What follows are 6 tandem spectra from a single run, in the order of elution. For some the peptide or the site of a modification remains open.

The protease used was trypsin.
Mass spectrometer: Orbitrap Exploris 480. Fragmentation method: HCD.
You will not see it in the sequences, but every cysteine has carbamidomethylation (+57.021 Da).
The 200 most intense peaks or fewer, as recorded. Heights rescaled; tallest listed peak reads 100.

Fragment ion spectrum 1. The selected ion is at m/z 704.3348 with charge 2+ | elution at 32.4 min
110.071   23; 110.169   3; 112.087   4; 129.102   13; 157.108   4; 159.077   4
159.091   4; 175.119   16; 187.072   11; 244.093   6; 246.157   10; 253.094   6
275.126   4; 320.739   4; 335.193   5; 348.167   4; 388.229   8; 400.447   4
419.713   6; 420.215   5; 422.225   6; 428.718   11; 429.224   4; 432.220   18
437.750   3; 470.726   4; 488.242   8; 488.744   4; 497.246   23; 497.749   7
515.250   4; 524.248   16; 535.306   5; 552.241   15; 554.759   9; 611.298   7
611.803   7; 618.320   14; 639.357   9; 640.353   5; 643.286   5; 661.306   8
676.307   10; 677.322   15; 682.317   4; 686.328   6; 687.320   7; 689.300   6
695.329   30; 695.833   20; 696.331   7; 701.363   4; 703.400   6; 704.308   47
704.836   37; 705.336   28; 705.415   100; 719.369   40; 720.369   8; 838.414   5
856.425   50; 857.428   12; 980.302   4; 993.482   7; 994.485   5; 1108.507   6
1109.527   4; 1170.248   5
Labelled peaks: y1 at 175.119, y3 at 388.229, y5 at 618.320, y6 at 719.369, y7 at 856.425, y7++ at 428.718, y8 at 993.482, y8++ at 497.246, y9 at 1108.507, y9++ at 554.759, y10++ at 611.298, b2 at 187.072, b5 at 552.241, b6 at 689.300, y1-H2O at 157.108, y6-H2O at 701.363, y7-H2O at 838.414, y7-H2O++ at 419.713, y8-H2O++ at 488.242, a2 at 159.077, a5 at 524.248, a6 at 661.306, precursor-H2O++ at 695.329, int(EN) at 244.093, int(DH) at 253.094, int(HH) at 275.126, imm H at 110.071, imm R-NH3 at 112.087, y7-H2O++ 13C at 420.215, y7++ 13C at 429.224, y8-H2O++ 13C at 488.744, y8++ 13C at 497.749, y10++ 13C at 611.803, precursor-H2O++ 13C at 695.833, precursor-H2O++ 13C2 at 696.331, y6 13C at 720.369, y7 13C at 857.428, y8 13C at 994.485
Putative peptide: GELDHHTTENVR [almost certain]
Formula: C57H90N20O22 | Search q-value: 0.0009

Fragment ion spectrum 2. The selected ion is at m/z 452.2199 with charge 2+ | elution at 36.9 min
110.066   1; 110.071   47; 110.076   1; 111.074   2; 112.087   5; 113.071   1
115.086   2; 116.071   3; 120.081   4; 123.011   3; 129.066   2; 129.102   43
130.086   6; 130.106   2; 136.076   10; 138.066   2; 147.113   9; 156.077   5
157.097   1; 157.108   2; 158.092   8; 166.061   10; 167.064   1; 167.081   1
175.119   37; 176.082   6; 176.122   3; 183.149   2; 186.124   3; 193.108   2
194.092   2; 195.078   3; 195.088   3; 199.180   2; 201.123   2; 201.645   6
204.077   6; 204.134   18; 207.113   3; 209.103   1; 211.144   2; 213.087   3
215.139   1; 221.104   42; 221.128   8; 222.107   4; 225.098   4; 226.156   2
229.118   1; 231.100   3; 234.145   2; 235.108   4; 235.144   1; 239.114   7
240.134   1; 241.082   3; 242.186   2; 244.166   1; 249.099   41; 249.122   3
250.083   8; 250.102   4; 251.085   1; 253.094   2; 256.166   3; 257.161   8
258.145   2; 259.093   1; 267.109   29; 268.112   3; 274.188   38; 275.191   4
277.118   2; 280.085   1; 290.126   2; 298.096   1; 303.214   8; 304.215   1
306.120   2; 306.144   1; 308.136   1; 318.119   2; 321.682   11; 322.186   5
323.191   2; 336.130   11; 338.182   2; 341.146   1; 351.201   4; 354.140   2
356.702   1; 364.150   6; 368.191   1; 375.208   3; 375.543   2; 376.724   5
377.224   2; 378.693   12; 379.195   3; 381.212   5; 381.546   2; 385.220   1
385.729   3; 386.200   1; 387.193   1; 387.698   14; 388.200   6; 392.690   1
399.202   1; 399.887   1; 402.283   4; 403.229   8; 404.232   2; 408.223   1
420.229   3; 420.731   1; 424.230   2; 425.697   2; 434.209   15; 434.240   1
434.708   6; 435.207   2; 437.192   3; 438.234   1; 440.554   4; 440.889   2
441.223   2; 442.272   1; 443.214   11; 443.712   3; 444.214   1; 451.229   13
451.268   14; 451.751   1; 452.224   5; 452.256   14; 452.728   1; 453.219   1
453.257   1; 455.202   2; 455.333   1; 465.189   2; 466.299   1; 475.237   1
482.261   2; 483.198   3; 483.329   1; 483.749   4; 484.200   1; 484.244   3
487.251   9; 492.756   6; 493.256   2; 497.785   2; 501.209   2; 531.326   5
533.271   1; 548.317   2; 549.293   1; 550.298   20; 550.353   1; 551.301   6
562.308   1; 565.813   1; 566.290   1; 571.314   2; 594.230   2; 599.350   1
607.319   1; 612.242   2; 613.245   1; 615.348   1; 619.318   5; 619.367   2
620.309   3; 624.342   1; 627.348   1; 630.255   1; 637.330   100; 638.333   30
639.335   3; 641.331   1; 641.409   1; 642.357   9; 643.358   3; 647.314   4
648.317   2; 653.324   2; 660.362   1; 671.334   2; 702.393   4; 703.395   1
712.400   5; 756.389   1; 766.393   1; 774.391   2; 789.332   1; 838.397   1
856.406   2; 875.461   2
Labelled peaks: y1 at 175.119, y2 at 274.188, y3 at 403.229, y4 at 550.298, y5 at 637.330, y6 at 774.391, y6++ at 387.698, b2 at 267.109, b3 at 354.140, b4 at 501.209, b5 at 630.255, y1-H2O at 157.108, y1-NH3 at 158.092, y2-NH3 at 257.161, y3-H2O at 385.220, y3-NH3 at 386.200, y4-NH3 at 533.271, y5-H2O at 619.318, y5-NH3 at 620.309, y6-H2O++ at 378.693, b2-H2O at 249.099, b3-H2O at 336.130, b4-H2O at 483.198, b5-H2O at 612.242, a2 at 239.114, precursor-H2O++ at 443.214, int(EV-CO) at 201.123, int(SF-CO) at 207.113, int(HS) at 225.098, int(EV) at 229.118, int(SF) at 235.108, int(FE-CO) at 249.122, int(FE) at 277.118, int(SFE) at 364.150, imm H at 110.071, imm R-NH3 at 112.087, imm F at 120.081, imm H 13C at 111.074, y1 13C at 176.122, b2-H2O 13C at 250.102, b2 13C at 268.112, y2 13C at 275.191, y6-H2O++ 13C at 379.195, y6++ 13C at 388.200, y3 13C at 404.232, precursor-H2O++ 13C at 443.712, precursor-H2O++ 13C2 at 444.214, b4-H2O 13C at 484.200, y4 13C at 551.301, b5-H2O 13C at 613.245, y5 13C at 638.333, y5 13C2 at 639.335
Putative peptide: EHSFEVR [almost certain]
Formula: C39H58N12O13 | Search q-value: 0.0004

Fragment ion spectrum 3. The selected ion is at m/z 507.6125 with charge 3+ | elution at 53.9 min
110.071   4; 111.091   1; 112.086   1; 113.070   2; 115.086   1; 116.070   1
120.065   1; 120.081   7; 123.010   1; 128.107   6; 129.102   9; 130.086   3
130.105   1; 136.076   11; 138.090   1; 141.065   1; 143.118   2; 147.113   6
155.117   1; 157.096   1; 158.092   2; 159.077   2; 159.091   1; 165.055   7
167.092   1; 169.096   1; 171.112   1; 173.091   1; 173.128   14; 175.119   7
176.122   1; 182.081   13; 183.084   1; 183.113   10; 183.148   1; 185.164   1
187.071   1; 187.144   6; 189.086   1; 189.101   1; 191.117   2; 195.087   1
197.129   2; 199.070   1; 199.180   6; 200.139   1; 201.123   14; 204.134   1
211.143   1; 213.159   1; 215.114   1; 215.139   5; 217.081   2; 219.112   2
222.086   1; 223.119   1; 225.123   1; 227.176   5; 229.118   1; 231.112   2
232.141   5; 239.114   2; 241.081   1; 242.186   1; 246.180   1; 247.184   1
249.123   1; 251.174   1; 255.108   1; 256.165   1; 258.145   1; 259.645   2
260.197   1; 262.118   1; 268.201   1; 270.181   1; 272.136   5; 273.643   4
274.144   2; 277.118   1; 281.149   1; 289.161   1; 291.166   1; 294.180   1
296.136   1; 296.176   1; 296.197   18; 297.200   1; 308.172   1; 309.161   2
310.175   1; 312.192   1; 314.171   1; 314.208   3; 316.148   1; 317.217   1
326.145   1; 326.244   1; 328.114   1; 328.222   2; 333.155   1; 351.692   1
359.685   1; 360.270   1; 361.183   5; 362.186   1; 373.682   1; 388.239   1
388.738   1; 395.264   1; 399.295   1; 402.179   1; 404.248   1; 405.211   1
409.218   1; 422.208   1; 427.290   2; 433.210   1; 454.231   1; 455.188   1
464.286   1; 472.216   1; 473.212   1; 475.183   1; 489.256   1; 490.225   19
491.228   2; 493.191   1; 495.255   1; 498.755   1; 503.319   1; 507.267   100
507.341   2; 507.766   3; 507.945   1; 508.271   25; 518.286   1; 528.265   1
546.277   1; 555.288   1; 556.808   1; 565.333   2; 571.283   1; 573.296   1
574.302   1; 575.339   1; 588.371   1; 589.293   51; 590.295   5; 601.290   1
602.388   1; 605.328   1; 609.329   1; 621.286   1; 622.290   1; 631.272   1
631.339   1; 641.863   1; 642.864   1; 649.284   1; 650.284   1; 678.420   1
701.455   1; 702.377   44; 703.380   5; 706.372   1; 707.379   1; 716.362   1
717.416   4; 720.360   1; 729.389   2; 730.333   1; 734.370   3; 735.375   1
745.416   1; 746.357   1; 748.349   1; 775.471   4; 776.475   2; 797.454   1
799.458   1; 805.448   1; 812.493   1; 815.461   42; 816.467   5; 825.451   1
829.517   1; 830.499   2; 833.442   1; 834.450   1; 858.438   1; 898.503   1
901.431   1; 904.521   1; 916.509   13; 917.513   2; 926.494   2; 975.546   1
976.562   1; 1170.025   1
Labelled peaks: y1 at 147.113, y2 at 260.197, y3 at 317.217, y4 at 464.286, y5 at 565.333, y6 at 678.420, y7 at 775.471, y7++ at 388.239, y8 at 904.521, y9 at 975.546, y10++ at 556.808, y12++ at 641.863, b2 at 239.114, b3 at 296.136, b4 at 409.218, b5 at 546.277, b5++ at 273.643, b6++ at 309.161, b7 at 746.357, b7++ at 373.682, b8++ at 422.208, y1-H2O at 129.102, y1-NH3 at 130.086, y2-H2O at 242.186, b5-H2O at 528.265, a5 at 518.286, imm H at 110.071, imm F at 120.081, y1-H2O 13C at 130.105, b5++ 13C at 274.144, y7++ 13C at 388.738, y7 13C at 776.475
Putative peptide: THGIHAEPLTFGLK [highly likely]
Formula: C70H109N19O19 | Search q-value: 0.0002
Looks chimeric with: VTLLVEEGR [z=2] - y1 at 175.119, b2 at 201.123, y2 at 232.141, b3 at 314.208, y3 at 361.183, b4 at 427.290, y4 at 490.225, y5 at 589.293, y6 at 702.377, y7 at 815.461, y8 at 916.509

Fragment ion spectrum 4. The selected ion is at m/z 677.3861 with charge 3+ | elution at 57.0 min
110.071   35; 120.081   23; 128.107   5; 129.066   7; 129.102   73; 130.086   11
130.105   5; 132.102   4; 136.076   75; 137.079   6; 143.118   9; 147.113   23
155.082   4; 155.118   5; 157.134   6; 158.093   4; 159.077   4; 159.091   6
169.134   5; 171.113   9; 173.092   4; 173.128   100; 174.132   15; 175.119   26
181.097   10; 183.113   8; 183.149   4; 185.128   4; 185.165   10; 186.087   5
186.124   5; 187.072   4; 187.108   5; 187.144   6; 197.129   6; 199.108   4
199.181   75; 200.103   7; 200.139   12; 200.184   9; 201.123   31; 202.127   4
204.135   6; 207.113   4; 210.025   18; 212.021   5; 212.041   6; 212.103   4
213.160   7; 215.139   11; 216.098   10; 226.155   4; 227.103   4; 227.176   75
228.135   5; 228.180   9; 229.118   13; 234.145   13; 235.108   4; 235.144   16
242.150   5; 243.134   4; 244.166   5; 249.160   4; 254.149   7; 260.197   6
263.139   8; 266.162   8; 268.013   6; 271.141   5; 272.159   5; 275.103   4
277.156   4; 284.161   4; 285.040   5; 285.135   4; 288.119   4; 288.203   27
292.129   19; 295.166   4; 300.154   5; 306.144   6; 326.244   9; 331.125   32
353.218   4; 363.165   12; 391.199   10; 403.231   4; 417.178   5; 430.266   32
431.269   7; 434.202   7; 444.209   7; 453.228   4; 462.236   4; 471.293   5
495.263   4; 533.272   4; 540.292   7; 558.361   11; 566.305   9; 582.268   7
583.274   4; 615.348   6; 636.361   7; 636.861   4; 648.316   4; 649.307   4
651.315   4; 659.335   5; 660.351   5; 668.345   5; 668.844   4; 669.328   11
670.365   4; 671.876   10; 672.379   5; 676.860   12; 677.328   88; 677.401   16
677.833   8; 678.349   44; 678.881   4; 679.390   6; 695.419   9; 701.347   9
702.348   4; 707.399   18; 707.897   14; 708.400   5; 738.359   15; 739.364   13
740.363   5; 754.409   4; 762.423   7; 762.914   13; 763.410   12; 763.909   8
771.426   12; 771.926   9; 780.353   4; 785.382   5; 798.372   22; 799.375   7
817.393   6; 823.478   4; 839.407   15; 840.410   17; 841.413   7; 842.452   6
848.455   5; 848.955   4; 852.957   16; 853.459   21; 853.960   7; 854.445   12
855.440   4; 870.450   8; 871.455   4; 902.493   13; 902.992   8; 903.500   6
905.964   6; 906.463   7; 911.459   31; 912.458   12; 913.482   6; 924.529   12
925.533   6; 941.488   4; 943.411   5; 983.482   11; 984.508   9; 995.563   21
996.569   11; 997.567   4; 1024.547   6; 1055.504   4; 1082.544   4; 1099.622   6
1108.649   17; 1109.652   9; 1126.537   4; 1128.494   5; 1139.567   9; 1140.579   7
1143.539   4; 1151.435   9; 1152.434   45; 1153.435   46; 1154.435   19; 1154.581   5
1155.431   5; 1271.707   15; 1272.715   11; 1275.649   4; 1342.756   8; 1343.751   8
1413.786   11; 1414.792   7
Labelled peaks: y1 at 147.113, y2 at 234.145, y4 at 430.266, y5 at 558.361, y6 at 695.419, y7 at 823.478, y8 at 924.529, y9 at 995.563, y10 at 1108.649, y11 at 1271.707, y11++ at 636.361, y12 at 1342.756, y12++ at 671.876, y13 at 1413.786, y13++ at 707.399, y14++ at 771.426, y15++ at 852.957, y16++ at 902.493, b2 at 227.176, b3 at 326.244, y1-H2O at 129.102, y1-NH3 at 130.086, y14-H2O++ at 762.423, y14-NH3++ at 762.914, b4-H2O at 471.293, a2 at 199.181, int(QAA) at 271.141, int(PVS) at 284.161, int(AAY) at 306.144, int(YQA) at 363.165, int(VYQ) at 391.199, int(YQAA) at 434.202, int(VYQA) at 462.236, imm H at 110.071, imm Y at 136.076, y1-H2O 13C at 130.105, imm Y 13C at 137.079, a2 13C at 200.184, b2 13C at 228.180, y4 13C at 431.269, y11++ 13C at 636.861, y12++ 13C at 672.379, y13++ 13C at 707.897, y13++ 13C2 at 708.400, y14-NH3++ 13C at 763.410, y14-NH3++ 13C2 at 763.909, y14++ 13C at 771.926, y15++ 13C at 853.459, y15++ 13C2 at 853.960, y16++ 13C at 902.992, y16++ 13C2 at 903.500, y8 13C at 925.533, y9 13C at 996.569, y9 13C2 at 997.567, y10 13C at 1109.652, y11 13C at 1272.715, y12 13C at 1343.751, y13 13C at 1414.792
Putative peptide: LLVYQAAYLATQHKPVSK [almost certain]
Formula: C95H152N24O25 | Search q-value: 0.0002

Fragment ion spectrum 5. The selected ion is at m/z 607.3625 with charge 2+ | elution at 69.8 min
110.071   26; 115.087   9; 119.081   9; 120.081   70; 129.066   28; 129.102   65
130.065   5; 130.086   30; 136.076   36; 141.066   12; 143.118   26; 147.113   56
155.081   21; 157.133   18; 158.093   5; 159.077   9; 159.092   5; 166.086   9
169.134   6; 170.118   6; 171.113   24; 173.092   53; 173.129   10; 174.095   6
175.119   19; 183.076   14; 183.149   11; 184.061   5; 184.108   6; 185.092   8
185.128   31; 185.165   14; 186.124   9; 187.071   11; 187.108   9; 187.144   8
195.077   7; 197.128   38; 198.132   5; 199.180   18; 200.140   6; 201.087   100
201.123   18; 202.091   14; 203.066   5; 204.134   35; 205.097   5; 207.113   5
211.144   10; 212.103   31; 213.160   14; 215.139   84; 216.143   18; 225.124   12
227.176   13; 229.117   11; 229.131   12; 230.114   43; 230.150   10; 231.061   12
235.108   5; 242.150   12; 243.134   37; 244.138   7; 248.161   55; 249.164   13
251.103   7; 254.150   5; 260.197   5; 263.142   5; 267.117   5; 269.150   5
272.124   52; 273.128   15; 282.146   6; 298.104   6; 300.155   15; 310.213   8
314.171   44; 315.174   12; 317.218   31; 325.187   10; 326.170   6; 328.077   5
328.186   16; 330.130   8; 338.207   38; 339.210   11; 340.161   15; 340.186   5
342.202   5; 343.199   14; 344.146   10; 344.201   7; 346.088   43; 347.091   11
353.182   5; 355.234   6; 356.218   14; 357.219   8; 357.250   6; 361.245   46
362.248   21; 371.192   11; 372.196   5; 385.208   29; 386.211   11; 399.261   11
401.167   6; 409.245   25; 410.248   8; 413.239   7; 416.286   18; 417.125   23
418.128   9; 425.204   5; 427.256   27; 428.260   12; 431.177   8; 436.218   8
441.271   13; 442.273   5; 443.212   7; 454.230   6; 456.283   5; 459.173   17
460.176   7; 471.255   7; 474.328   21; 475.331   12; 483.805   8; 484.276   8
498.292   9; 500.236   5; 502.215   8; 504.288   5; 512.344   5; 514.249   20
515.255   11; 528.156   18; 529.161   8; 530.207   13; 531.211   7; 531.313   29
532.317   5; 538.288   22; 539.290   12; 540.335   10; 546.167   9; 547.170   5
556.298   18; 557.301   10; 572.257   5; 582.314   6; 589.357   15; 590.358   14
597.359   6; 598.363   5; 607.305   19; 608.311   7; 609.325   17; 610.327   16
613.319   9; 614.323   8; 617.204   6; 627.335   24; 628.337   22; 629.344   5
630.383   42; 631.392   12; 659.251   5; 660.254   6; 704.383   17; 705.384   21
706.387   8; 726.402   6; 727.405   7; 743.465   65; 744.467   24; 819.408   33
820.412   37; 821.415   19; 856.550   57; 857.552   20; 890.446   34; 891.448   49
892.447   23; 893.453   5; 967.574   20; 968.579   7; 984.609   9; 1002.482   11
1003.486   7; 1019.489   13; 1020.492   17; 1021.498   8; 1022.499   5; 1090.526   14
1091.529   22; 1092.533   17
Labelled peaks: y1 at 147.113, y2 at 204.134, y3 at 317.218, y4 at 416.286, y5 at 531.313, y6 at 630.383, y7 at 743.465, y8 at 856.550, y9 at 984.609, b2 at 129.066, b3 at 230.114, b5 at 471.255, y1-H2O at 129.102, y1-NH3 at 130.086, y2-H2O at 186.124, y2-NH3 at 187.108, y4-NH3 at 399.261, y9-NH3 at 967.574, y9-H2O++ at 483.805, b3-H2O at 212.103, b4-H2O at 340.161, b5-NH3 at 454.230, int(VDV) at 314.171, int(TQL-H2O) at 325.187, int(LVD) at 328.186, int(TQL) at 343.199, int(QLL) at 355.234, int(DVLG) at 385.208, int(LLVD) at 441.271, int(TQLL) at 456.283, int(VDV) 13C at 315.174, int(TQL) 13C at 344.201, int(DVLG) 13C at 386.211, int(LLVD) 13C at 442.273, y5 13C at 532.317, y7 13C at 744.467, y8 13C at 857.552, y9-NH3 13C at 968.579
Putative peptide: GATQLLVDVLGK [almost certain]
Formula: C54H96N14O17 | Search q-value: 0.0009
Looks chimeric with: EILAEAVAEADDDILTK [z=3] - b2 at 243.134, y2 at 248.161, b3 at 356.218, y3 at 361.245, b4 at 427.256, y4 at 474.328, b5 at 556.298, y5 at 589.357, b6 at 627.335, y6 at 704.383, b7 at 726.402, y7 at 819.408, y8 at 890.446, y9 at 1019.489, y10 at 1090.526

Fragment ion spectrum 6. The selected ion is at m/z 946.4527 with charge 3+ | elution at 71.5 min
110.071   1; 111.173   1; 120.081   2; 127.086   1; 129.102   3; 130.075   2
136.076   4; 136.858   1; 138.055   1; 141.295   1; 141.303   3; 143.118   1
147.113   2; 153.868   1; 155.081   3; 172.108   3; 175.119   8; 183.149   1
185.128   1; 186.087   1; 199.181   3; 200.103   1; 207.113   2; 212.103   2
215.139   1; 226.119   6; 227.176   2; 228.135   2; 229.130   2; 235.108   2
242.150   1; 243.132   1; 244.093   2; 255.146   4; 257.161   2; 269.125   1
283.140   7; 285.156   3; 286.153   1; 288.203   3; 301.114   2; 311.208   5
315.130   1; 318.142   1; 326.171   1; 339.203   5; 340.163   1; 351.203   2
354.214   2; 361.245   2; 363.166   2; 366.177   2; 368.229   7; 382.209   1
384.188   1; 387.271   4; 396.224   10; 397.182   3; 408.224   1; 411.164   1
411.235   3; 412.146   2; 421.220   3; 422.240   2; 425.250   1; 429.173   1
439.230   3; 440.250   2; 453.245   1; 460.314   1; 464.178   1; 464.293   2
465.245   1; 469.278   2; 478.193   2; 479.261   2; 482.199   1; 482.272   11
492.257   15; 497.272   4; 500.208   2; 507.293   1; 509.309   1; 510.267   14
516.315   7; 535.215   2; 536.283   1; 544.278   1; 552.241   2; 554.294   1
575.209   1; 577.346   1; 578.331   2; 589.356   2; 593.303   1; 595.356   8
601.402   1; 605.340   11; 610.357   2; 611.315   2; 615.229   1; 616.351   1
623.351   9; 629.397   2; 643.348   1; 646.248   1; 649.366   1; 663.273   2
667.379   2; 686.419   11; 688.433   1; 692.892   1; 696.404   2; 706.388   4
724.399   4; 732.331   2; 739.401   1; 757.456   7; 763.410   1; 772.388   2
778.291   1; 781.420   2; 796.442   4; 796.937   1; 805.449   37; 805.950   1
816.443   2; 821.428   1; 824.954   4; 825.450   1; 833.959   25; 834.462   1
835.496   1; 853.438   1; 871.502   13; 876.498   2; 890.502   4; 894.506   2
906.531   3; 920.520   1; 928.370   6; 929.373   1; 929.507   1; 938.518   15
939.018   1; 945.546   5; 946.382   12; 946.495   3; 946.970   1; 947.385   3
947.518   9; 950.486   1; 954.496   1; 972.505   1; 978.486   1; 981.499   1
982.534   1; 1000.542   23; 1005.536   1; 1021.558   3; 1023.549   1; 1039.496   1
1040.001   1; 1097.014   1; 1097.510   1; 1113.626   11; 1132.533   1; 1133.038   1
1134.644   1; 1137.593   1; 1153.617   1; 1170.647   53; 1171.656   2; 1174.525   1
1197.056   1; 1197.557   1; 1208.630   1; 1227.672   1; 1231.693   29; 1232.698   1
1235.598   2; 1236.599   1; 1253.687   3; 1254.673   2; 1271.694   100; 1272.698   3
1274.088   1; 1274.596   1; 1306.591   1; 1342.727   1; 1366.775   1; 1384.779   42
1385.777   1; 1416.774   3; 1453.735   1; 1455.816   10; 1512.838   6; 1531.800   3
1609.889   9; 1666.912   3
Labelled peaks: y1 at 175.119, y2 at 288.203, y5 at 601.402, y8 at 920.520, y13 at 1453.735, y18++ at 1039.496, y19++ at 1097.014, y21++ at 1197.056, b2 at 227.176, b10 at 1132.533, a2 at 199.181, imm H at 110.071, imm F at 120.081, imm Y at 136.076, y18++ 13C at 1040.001, y19++ 13C at 1097.510, y21++ 13C at 1197.557
Putative peptide: LLAM(+15.99)EADWSVDHGPYSEFGDLVTLR [about even]